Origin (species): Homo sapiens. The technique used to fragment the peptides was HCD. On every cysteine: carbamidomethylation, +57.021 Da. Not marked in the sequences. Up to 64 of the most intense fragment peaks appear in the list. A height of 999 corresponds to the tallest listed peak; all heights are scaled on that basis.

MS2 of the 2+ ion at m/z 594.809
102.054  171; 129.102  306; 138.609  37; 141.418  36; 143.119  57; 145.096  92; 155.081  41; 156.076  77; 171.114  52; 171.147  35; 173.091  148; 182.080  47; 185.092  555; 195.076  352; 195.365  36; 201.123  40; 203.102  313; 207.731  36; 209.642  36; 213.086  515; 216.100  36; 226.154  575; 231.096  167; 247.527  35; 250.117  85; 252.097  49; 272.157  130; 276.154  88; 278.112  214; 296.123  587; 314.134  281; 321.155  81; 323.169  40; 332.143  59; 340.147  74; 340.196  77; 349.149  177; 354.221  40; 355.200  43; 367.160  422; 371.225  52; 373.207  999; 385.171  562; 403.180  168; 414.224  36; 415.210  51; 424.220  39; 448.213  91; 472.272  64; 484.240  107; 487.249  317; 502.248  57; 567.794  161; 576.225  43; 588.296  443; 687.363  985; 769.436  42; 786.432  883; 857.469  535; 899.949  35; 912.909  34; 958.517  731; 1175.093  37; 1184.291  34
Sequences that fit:
1) (ac)-STTAVVTNPKE | firm
Formula: C50H85N13O20
Share of listed intensity explained: 68%
Protein match: Transthyretin (TTR, P02766)
Protein's organism: Homo sapiens
Interpreted peaks:
102.054  171 <a1>; 129.102  306 <?>; 138.609  37 <?>; 141.418  36 <?>; 143.119  57 <internal AV-CO>; 145.096  92 <internal TA-CO>; 155.081  41 <internal TA-H2O>; 156.076  77 <?>; 171.114  52 <internal AV>; 171.147  35 <?>; 173.091  148 <internal TA>; 182.080  47 <?>; 185.092  555 <?>; 195.076  352 <?>; 195.365  36 <?>; 201.123  40 <internal VT>; 203.102  313 <a2>; 207.731  36 <?>; 209.642  36 <?>; 213.086  515 <b2-H2O>; 216.100  36 <?>; 226.154  575 <internal PK>; 231.096  167 <b2>; 247.527  35 <?>; 250.117  85 <?>; 252.097  49 <?>; 272.157  130 <internal TAV>; 276.154  88 <y2>; 278.112  214 <?>; 296.123  587 <?>; 314.134  281 <b3-H2O>; 321.155  81 <?>; 323.169  40 <?>; 332.143  59 <b3>; 340.147  74 <?>; 340.196  77 <internal NPK>; 349.149  177 <?>; 354.221  40 <?>; 355.200  43 <y3-H2O>; 367.160  422 <?>; 371.225  52 <internal TAVV>; 373.207  999 <y3>; 385.171  562 <b4-H2O>; 403.180  168 <b4>; 414.224  36 <?>; 415.210  51 <?>; 424.220  39 <?>; 448.213  91 <?>; 472.272  64 <?>; 484.240  107 <b5-H2O>; 487.249  317 <y4>; 502.248  57 <b5>; 567.794  161 <?>; 576.225  43 <?>; 588.296  443 <y5>; 687.363  985 <y6>; 769.436  42 <?>; 786.432  883 <y7>; 857.469  535 <y8>; 899.949  35 <?>; 912.909  34 <?>; 958.517  731 <y9>; 1175.093  37 <?>; 1184.291  34 <?>